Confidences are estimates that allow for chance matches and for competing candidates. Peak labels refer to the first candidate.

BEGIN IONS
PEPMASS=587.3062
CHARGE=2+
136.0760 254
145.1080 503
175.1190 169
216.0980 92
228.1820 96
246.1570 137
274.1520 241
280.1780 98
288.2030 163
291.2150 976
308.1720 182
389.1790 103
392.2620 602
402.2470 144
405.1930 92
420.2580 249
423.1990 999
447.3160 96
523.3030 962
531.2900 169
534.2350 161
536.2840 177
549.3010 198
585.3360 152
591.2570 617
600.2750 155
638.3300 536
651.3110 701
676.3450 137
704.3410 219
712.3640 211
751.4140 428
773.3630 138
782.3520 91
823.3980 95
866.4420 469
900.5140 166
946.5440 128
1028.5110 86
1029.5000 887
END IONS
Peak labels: 136.0760 is Imm-Y; 145.1080 is cleaved tag; 280.1780 is a1; 291.2150 is y1; 308.1720 is b1; 392.2620 is y2; 405.1930 is b2-H2O; 423.1990 is b2; 523.3030 is y3; 536.2840 is b3; 638.3300 is y4; 651.3110 is b4; 751.4140 is y5; 782.3520 is b5; 866.4420 is y6
Best match: [iTRAQ4plex]-YDIDMTK[iTRAQ4plex] (0.99)
Intensity explained: 59% | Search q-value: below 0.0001 | Source protein: NADH dehydrogenase [ubiquinone] iron-sulfur protein 8, mitochondrial (Ndufs8, Q8K3J1) | Residues: 145-151 | Species: Mus musculus

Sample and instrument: The sample material stems from Mus musculus. Proteins were subjected to digestion with trypsin. Data were collected on Q Exactive.